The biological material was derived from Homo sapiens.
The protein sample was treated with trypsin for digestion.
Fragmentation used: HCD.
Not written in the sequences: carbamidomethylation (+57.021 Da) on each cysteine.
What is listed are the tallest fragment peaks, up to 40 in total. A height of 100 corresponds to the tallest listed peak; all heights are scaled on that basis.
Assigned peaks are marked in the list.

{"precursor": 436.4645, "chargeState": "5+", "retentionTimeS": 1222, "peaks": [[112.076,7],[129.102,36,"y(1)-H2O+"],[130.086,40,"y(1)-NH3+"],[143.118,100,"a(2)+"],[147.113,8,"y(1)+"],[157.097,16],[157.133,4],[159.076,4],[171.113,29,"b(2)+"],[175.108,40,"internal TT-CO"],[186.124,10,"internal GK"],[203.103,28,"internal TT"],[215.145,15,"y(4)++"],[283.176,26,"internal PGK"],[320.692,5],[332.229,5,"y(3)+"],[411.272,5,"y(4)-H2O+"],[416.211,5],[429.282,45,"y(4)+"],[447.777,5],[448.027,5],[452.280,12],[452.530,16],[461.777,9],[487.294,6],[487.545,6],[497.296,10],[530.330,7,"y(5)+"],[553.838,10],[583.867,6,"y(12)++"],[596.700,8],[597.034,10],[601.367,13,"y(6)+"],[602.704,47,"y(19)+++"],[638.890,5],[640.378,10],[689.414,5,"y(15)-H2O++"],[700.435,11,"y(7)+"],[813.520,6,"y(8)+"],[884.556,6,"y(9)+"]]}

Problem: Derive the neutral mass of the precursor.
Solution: Applying (m/z − 1.00728) × 5 yields 2177.286 Da.

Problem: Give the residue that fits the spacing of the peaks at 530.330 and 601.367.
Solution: The gap equals 71.037 and corresponds to alanine (A), which has a residue mass of 71.037.

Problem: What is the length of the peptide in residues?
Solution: 23 residues long.

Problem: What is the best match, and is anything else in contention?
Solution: {"AVTTPGKKGATPGKALVATPGKK": "99%"}

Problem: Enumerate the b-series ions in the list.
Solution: b2.

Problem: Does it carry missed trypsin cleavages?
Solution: 4, namely after K7, K8, K14 and K22.

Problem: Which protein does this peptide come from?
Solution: Nucleolin (NCL, P19338), residues 103 to 125.

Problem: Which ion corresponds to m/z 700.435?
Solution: m/z 700.435 = y(7)+; the last 7 residues (VATPGKK), charge 1+.